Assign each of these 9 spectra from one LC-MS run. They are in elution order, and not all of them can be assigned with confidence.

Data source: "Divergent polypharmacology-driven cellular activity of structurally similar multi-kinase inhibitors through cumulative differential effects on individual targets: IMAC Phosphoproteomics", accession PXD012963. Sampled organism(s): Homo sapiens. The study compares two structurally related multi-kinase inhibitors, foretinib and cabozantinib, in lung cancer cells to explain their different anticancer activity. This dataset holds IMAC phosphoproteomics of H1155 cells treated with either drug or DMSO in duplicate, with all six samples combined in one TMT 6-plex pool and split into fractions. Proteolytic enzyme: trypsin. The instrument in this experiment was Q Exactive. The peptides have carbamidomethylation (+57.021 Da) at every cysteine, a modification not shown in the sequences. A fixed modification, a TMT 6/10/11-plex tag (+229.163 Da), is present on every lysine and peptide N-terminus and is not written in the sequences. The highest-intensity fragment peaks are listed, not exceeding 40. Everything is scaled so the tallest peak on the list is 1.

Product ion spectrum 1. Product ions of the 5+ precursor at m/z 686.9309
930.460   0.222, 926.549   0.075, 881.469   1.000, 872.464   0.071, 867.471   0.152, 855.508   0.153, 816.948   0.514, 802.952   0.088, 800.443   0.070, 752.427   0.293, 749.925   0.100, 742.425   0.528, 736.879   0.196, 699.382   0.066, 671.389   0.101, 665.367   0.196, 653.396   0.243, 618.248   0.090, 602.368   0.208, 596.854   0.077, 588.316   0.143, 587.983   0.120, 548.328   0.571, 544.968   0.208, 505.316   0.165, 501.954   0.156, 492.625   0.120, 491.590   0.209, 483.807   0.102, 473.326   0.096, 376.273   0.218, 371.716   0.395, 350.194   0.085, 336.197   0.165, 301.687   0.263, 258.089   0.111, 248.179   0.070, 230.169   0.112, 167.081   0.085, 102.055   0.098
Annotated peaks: y1 +K (376.273) | y2 +E (505.316) | y3 +P (602.368) | y3²⁺ (301.687) | b4²⁺ (483.807) | b5²⁺ +E (548.328) | b6²⁺ +P (596.854) | b7²⁺ +L (653.396) | b11²⁺ (930.460) | y4-H3PO4 (671.389) | y4-H3PO4²⁺ (336.197) | y5-H3PO4 (742.425) | y5-H3PO4²⁺ (371.716) | y6-H3PO4 (855.508) | y7-H3PO4 (926.549) | y12-H3PO4²⁺ (736.879) | b9-H3PO4²⁺ (752.427) | b10-H3PO4²⁺ (816.948) | b11-H3PO4²⁺ (881.469) | PC internal (258.089) | PCTSTA internal (618.248) | imm(E) (102.055) | intact tag (230.169)
Leading candidate: HIKEEPLS(+79.97)EEEPCTSTAIAS(+79.97)PEK as its M+1 isotope [99%]
Share of listed intensity explained: 74%
Bond coverage: 8 of 22
Measured neutral mass: 3429.618 Da (M+1 peak)
Residues the ladder does not order: H1-E4, S8-E11, P12-S20

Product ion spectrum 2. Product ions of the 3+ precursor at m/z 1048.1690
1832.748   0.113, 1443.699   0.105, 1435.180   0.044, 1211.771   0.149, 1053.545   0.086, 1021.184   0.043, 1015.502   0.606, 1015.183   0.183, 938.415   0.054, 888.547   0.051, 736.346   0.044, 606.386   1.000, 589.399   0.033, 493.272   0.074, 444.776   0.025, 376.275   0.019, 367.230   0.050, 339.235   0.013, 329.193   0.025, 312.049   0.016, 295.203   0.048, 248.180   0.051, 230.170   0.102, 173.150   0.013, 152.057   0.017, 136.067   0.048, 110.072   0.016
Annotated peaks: y3 +GKR (589.399) | y3²⁺ (295.203) | y6 +GLE (888.547) | y6²⁺ (444.776) | y9 +PLL (1211.771) | y9²⁺ (606.386) | y17²⁺ (1053.545) | b1 +H (367.230) | b3-H3PO4 (493.272) | b8-H3PO4 (938.415) | b16-H3PO4 (1832.748) | a1 (339.235) | precursor-H3PO4³⁺ (1015.183) | imm(H) (110.072) | intact tag (230.170)
Leading candidate: HGS(+79.97)GADSDYENTQSGDPLLGLEGKR as its M+1 isotope [85%]; HGSGADS(+79.97)DYENTQSGDPLLGLEGKR as its M+1 isotope [5%]
Share of listed intensity explained: 66%
Bond coverage: 5 of 24
Measured neutral mass: 3141.485 Da (M+1 peak)
Residues the ladder does not order: G2-D8, Y9-D16, P17-L19, G20-E22, G23-R25

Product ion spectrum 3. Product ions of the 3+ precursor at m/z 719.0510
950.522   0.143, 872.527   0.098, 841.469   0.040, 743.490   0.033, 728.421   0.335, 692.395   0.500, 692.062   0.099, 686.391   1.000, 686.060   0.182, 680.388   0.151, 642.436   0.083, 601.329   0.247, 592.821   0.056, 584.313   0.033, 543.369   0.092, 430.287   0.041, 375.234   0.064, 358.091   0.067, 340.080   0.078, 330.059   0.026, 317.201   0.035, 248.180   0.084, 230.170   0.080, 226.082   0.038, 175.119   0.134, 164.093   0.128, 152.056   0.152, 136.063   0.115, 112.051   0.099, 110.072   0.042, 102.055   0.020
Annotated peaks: y1 +R (175.119) | y3 +TV (375.234) | y5 +PE (601.329) | b1 +S (317.201) | b2 +L (430.287) | b3 +L (543.369) | b4 +V (642.436) | b5 +T (743.490) | b6 +E (872.527) | y11-H3PO4²⁺ (592.821) | b12-H3PO4²⁺ (728.421) | b14-H3PO4²⁺ (841.469) | precursor-H3PO4³⁺ (686.060) | imm(E) (102.055) | intact tag (230.170) | precursor-H3PO4³⁺ iso1 (686.391)
Leading candidate: SLLVTELGSSRT(+79.97)PETVR as its M+1 isotope [70%]; SLLVTELGSS(+79.97)RTPETVR as its M+1 isotope [15%]; SLLVTELGS(+79.97)SRTPETVR as its M+1 isotope [15%]
Measured neutral mass: 2154.131 Da (M+1 peak)

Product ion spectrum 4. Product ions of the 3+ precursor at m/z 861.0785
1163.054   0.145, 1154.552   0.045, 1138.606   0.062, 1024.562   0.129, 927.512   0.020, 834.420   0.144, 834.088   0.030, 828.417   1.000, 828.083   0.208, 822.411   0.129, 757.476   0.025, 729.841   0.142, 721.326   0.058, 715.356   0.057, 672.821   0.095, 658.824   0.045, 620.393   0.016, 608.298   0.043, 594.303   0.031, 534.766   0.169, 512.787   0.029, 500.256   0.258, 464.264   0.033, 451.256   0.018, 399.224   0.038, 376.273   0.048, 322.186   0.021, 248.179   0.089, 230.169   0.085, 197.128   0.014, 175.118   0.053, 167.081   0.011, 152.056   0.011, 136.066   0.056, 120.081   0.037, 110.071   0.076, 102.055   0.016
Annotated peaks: y1 +R (175.118) | y2 +F (322.186) | y5 +QQH (715.356) | y7 +VL (927.512) | y7²⁺ (464.264) | y8 +P (1024.562) | y8²⁺ (512.787) | y9 +N (1138.606) | b4²⁺ (399.224) | b6²⁺ +SD (500.256) | b7-H3PO4²⁺ (534.766) | b8-H3PO4²⁺ (608.298) | b9-H3PO4²⁺ (672.821) | b10-H3PO4²⁺ (729.841) | precursor-H3PO4³⁺ (828.083) | PV internal (197.128) | imm(E) (102.055) | imm(H) (110.071) | imm(F) (120.081) | intact tag (230.169) | precursor-H3PO4³⁺ iso1 (828.417)
Leading candidate: FTYRSDS(+79.97)FENPVLQQHFR as its M+1 isotope [95%]
Share of listed intensity explained: 74%
Bond coverage: 8 of 17
Measured neutral mass: 2580.214 Da (M+1 peak)
Residues the ladder does not order: F1-R4, S5-D6, S7-E9, V12-L13, Q14-H16

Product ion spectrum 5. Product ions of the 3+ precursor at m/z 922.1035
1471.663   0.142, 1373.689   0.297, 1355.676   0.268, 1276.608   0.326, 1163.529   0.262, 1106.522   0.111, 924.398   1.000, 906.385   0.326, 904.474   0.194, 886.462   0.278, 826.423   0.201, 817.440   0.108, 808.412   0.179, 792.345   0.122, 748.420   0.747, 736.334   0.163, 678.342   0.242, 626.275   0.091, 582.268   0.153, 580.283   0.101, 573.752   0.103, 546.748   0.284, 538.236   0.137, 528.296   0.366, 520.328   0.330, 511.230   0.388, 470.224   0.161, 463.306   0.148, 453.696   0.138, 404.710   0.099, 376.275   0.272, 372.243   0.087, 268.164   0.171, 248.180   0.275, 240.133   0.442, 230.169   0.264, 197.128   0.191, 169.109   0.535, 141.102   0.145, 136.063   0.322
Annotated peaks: y1 +K (376.275) | y2 +S (463.306) | y3 +G (520.328) | y5 +PM (748.420) | b2 +AA (372.243) | b4 +SS(+79.97) (626.275) | b7 +PSN (924.398) | b10 +PAA (1163.529) | b11 +L (1276.608) | y6-H2O (817.440) | y7-H2O (904.474) | y9-H3PO4 (1106.522) | b4-H3PO4 (528.296) | b6-H2O (792.345) | b7-H3PO4 (826.423) | b7-H2O (906.385) | PAA internal (240.133) | intact tag (230.169)
Leading candidate: AASS(+79.97)PSNPAALP(+15.99)VAS(+79.97)DSSPMGSK as its M+1 isotope [75%]; AASS(+79.97)PSNPAALPVASDSS(+79.97)PM(+15.99)GSK as its M+1 isotope [5%]
Measured neutral mass: 2763.289 Da (M+1 peak)

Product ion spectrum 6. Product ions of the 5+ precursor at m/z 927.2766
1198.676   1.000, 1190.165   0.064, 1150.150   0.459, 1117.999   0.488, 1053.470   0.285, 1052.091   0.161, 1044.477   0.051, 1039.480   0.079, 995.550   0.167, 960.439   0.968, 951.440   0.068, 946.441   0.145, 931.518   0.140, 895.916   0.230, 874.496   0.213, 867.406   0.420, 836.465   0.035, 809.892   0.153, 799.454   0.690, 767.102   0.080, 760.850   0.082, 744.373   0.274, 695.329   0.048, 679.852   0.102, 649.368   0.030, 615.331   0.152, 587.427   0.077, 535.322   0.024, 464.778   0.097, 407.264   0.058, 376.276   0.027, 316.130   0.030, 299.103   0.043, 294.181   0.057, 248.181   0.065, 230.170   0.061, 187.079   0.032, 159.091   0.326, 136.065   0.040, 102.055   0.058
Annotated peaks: y10²⁺ (874.496) | y11²⁺ +N (931.518) | y12²⁺ +Q (995.550) | y13²⁺ +I (1052.091) | y15²⁺ +PV (1150.150) | y15³⁺ (767.102) | y16²⁺ +P (1198.676) | y16³⁺ (799.454) | b1 +K (587.427) | b3²⁺ +PE (407.264) | b4²⁺ +D (464.778) | b6²⁺ +WD (615.331) | b7²⁺ +E (679.852) | b8²⁺ +E (744.373) | b9²⁺ +M (809.892) | b10²⁺ +D (867.406) | b11²⁺ +G (895.916) | b12²⁺ +E (960.439) | b13²⁺ +W (1053.470) | b14²⁺ +E (1117.999) | y16-NH3²⁺ (1190.165) | b12-H2O²⁺ (951.440) | b13-H2O²⁺ (1044.477) | PPV internal (294.181) | EW internal (316.130) | PPVIQ internal (535.322) | PPVIQN internal (649.368) | imm(E) (102.055) | imm(W) (159.091) | intact tag (230.170)
Leading candidate: KPEDWDEEMDGEWEPPVIQNPEYKGEWKPR as its M+2 isotope [99%]
Share of listed intensity explained: 92%
Bond coverage: 17 of 29
Measured neutral mass: 4631.347 Da (M+2 peak)
Residues the ladder does not order: P2-E3, W5-D6, P16-V17, P21-R30

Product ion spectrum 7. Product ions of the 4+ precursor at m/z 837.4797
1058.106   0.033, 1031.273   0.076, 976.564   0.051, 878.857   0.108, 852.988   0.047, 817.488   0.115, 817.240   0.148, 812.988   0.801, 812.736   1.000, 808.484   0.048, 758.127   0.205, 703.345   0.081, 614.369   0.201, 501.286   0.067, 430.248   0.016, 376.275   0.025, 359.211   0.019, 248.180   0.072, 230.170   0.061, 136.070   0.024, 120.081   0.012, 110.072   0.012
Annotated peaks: y1 +K (376.275) | y11²⁺ (852.988) | y14³⁺ +PLK (758.127) | b1 +E (359.211) | b2 +A (430.248) | b3 +A (501.286) | b4 +L (614.369) | b8-H3PO4 (976.564) | precursor-H3PO4⁴⁺ (812.736) | intact tag (230.170) | precursor-H3PO4⁴⁺ iso1 (812.988)
Leading candidate: EAALPPVS(+79.97)PLKAALSEEELEKK as its M+1 isotope [85%]
Share of listed intensity explained: 77%
Bond coverage: 7 of 21
Measured neutral mass: 3345.890 Da (M+1 peak)
Residues the ladder does not order: P5-S8, P9-K11, A12-K21

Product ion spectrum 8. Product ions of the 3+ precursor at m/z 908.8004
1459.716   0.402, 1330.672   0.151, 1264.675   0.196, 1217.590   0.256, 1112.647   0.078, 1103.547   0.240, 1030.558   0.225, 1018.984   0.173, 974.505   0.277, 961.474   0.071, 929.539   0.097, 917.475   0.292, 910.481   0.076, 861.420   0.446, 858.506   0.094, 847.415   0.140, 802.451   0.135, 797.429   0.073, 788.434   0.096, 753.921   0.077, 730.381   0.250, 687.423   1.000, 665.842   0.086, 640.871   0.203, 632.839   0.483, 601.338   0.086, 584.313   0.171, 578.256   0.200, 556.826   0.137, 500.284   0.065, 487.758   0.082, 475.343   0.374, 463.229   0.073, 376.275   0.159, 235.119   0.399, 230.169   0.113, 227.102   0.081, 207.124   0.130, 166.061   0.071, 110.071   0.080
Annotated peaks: y1 +K (376.275) | y2 +V (475.343) | y4 +PD (687.423) | y5 +D (802.451) | y6 +D (917.475) | y7 +I (1030.558) | y8²⁺ +H (584.313) | y9 +P (1264.675) | y9²⁺ (632.839) | b3 +ELE (601.338) | b4 +E (730.381) | b5 +M (861.420) | b6 +I (974.505) | b7 +E (1103.547) | b8 +N (1217.590) | b9 +L (1330.672) | b10 +E (1459.716) | b12²⁺ +PH (847.415) | b14²⁺ +ID (961.474) | b15²⁺ +D (1018.984) | PH-CO internal (207.124) | EP internal (227.102) | PH internal (235.119) | PHID internal (463.229) | PHIDD internal (578.256) | imm(H) (110.071) | intact tag (230.169)
Leading candidate: ELEEMIENLEPHIDDPDVK as its M+1 isotope [99%]
Share of listed intensity explained: 84%
Bond coverage: 15 of 18
Measured neutral mass: 2723.379 Da (M+1 peak)
Residues the ladder does not order: E1-E3, P16-D17

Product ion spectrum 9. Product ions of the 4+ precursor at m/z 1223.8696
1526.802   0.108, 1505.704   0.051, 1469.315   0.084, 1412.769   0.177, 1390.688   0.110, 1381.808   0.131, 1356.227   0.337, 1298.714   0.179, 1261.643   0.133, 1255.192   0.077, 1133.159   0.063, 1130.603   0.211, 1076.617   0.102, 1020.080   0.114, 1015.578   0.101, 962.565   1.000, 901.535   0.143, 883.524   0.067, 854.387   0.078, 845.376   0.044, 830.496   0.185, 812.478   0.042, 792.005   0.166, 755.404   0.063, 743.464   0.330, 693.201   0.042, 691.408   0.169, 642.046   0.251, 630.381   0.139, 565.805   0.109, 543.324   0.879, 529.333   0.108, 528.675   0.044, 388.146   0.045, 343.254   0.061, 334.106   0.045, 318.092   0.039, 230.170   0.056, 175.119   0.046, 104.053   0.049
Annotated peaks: y1 +R (175.119) | y5 (543.324) | y7 +PD (755.404) | y10²⁺ +LKK (792.005) | y13²⁺ +PED (962.565) | y13³⁺ (642.046) | y14²⁺ +D (1020.080) | y15²⁺ +L (1076.617) | y16²⁺ +L (1133.159) | y18²⁺ +DE (1255.192) | y19²⁺ +S (1298.714) | y20²⁺ +D (1356.227) | y21²⁺ +I (1412.769) | y22²⁺ +L (1469.315) | b1 +L (343.254) | b2 +W (529.333) | b3 +T (630.381) | b4 +L (743.464) | b5 +S (830.496) | b6 +A (901.535) | b7 +N (1015.578) | b8 +D (1130.603) | b9 +M (1261.643) | b10 +E (1390.688) | b11 +D (1505.704) | b5-H2O (812.478) | b6-H2O (883.524) | DDS internal (318.092) | DSM internal (334.106) | SAND internal (388.146) | imm(M) (104.053) | intact tag (230.170)
Leading candidate: LWTLSANDMEDDSMDLIDSDELLDPEDLKKPDPASLR as its M+2 isotope [99%]
Share of listed intensity explained: 88%
Bond coverage: 24 of 36
Measured neutral mass: 4891.449 Da (M+2 peak)
Residues the ladder does not order: D12-D15, D20-E21, P25-D27, L28-K30, P31-D32, P33-L36